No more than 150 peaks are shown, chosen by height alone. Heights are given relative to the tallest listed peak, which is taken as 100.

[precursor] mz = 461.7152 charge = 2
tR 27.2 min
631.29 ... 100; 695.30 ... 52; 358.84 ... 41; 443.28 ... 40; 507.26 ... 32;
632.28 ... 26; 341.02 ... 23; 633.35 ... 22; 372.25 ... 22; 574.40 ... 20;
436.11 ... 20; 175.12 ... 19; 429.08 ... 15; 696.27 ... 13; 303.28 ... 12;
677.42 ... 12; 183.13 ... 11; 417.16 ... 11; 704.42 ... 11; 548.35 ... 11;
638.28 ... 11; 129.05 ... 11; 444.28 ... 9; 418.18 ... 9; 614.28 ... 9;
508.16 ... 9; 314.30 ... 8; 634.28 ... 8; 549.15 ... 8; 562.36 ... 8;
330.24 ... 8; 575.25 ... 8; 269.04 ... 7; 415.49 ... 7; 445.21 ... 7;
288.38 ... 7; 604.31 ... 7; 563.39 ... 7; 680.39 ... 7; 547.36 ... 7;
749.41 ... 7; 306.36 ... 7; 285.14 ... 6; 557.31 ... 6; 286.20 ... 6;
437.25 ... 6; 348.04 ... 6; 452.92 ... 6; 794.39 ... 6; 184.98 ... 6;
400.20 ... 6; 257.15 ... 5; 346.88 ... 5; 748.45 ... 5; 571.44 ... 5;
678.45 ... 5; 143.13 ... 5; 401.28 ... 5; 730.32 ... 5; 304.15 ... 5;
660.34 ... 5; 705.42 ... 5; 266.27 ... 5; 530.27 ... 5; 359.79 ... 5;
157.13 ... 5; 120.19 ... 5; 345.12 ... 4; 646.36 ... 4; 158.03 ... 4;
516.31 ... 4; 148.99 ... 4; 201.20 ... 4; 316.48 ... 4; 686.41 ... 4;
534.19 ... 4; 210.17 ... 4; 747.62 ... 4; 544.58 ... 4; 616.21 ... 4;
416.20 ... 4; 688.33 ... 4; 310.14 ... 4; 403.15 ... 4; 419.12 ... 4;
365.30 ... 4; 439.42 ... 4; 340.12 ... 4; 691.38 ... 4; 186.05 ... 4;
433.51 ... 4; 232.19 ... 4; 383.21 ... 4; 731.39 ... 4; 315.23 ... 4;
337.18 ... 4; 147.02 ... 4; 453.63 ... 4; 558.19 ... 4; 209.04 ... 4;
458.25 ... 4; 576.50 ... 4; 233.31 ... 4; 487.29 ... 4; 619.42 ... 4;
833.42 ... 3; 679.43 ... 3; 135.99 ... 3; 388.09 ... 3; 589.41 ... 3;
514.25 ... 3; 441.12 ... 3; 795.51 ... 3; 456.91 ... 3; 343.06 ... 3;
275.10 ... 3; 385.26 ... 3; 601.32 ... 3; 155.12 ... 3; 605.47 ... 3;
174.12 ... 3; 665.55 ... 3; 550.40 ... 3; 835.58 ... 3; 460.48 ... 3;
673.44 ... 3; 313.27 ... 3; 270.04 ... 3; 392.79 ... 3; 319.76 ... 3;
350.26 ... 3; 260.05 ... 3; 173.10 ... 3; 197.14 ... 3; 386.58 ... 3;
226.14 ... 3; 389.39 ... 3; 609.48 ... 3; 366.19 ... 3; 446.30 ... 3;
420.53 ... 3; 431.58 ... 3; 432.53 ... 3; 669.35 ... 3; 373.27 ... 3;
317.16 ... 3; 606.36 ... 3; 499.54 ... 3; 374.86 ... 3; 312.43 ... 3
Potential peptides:
1. GAVGMAGM[+15.9949]GR: very high
Modified residues: oxidation on M8
Calculated mass: 921.4161 Da
Share of listed intensity explained: 20%
Observed mass: 921.416 Da
Stretches of unproven order: G1-A2, G7-M8
Fragment ions: b2+ = 129.05 | y1+ = 175.12 | b3-H2O+ = 210.17 | y2+ = 232.19 | a4+ = 257.15 | b4+ = 285.14 | b5+ = 416.20 | y4+ = 436.11 | y4+ iso1 = 437.25 | b6+ = 487.29 | y5+ = 507.26 | y5+ iso1 = 508.16 | y6+ = 638.28 | b8+ = 691.38 | y7+ = 695.30 | y7+ iso1 = 696.27 | b9-H2O+ = 730.32 | y8+ = 794.39 | y8+ iso1 = 795.51

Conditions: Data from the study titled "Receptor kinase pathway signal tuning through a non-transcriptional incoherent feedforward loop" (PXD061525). Sampled organism(s): Arabidopsis thaliana. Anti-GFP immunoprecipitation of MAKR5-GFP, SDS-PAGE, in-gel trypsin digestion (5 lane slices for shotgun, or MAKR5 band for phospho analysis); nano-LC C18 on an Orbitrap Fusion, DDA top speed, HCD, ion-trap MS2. The sample: treatment: CLE45 peptide; material: roots; dose: 20 nM; time: 3 h treatment; extract: anti-GFP immunoprecipitate, gel lane 15-250 kDa. Protease for the digest: trypsin. The peptides were measured on Orbitrap Fusion. Low-resolution MS/MS; allow 0.5 m/z on fragment masses.